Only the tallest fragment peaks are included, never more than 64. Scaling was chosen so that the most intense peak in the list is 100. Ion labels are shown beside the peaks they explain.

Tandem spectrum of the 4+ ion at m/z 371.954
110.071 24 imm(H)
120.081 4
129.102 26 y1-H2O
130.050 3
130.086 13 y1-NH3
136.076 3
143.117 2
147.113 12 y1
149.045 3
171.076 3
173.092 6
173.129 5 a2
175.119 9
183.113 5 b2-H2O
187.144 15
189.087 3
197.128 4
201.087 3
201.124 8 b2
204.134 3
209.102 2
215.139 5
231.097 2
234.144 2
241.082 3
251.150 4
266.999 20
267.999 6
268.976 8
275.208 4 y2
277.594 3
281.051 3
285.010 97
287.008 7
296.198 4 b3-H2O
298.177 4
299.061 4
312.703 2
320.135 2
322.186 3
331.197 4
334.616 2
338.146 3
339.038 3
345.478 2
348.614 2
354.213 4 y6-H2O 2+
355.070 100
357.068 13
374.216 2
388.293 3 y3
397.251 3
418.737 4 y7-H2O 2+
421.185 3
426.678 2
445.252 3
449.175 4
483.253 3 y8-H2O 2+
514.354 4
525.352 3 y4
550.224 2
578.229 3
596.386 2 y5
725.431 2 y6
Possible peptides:
* VTLTSEEEAHLKK 99%
Modified residues: none | Theoretical neutral mass: 1483.7882 Da | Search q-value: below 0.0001 | Residues whose order the peaks leave open: V1-T2, L3-E7

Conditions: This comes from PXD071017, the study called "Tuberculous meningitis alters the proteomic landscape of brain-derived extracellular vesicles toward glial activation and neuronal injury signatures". In terms of species, the sample is from Oryctolagus cuniculus. Sample conditions: material: brain-derived extracellular vesicles. Protease for the digest: trypsin. Instrument = Orbitrap Exploris 240.